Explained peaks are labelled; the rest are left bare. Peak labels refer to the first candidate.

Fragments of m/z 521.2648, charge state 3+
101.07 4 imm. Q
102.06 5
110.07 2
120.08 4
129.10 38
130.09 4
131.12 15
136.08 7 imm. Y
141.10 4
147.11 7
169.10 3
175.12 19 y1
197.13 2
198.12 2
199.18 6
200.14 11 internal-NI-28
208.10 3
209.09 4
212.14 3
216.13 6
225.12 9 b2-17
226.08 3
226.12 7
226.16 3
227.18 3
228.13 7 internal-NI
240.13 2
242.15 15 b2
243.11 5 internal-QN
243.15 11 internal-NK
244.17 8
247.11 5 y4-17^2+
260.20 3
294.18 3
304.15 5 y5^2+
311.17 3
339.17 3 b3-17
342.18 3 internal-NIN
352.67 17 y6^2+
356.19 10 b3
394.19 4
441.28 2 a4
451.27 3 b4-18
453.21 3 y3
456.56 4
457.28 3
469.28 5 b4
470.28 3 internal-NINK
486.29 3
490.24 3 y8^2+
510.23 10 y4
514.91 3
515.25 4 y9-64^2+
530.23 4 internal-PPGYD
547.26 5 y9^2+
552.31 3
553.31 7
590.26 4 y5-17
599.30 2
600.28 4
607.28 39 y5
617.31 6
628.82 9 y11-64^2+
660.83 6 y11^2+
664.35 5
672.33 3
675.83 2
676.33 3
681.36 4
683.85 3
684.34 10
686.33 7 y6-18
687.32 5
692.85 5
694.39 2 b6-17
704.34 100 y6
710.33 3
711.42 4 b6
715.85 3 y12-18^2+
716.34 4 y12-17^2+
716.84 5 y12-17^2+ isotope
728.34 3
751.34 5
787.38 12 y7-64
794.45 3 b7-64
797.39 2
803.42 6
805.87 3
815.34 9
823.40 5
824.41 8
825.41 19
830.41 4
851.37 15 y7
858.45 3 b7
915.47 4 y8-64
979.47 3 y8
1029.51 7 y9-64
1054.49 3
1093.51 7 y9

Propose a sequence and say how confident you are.
IQNINKM(ox)PPGYDR, 99%

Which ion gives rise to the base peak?
The peak at m/z 704.34 is the ion y6, which here means the last 6 residues (PPGYDR), charge 1+.

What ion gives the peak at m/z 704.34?
mz=704.34; ion=y6; description=the last 6 residues (PPGYDR), charge 1+

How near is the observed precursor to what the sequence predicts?
Theoretical m/z 521.2646; mass error +0.5 ppm.